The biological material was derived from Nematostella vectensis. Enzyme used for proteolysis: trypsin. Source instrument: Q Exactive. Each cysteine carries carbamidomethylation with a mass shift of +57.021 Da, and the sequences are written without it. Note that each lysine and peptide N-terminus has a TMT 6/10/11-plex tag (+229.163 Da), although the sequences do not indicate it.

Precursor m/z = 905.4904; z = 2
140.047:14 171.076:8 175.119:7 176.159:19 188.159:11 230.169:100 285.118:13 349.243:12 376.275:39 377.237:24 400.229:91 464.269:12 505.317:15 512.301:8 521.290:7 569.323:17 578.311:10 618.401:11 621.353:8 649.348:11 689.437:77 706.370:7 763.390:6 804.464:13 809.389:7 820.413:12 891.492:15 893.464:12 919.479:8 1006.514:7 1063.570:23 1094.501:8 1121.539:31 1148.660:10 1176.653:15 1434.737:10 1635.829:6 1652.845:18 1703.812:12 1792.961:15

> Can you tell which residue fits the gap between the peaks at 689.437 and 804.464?
Subtraction gives 115.027, which matches the residue mass of asparagine (N) with deamidation (115.027).

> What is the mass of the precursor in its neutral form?
Applying (m/z − 1.00728) × 2 yields 1808.966 Da.

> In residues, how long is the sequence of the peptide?
Its length is 15 residues.

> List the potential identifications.
FSGGAGGGVSN[+0.9840]ALEK
Assignment confidence: 99%
Alternatives: none found

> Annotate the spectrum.
230.17 whole tag
349.24 a1
376.28 y1
377.24 b1
464.27 b2
505.32 y2
521.29 b3
578.31 b4
618.40 y3
621.35 a5
649.35 b5
689.44 y4
706.37 b6
763.39 b7
804.46 y5
820.41 b8
891.49 y6
919.48 b9
1006.51 b10
1121.54 b11

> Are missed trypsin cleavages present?
No.

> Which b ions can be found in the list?
b1, b2, b3, b4, b5, b6, b7, b8, b9, b10 and b11.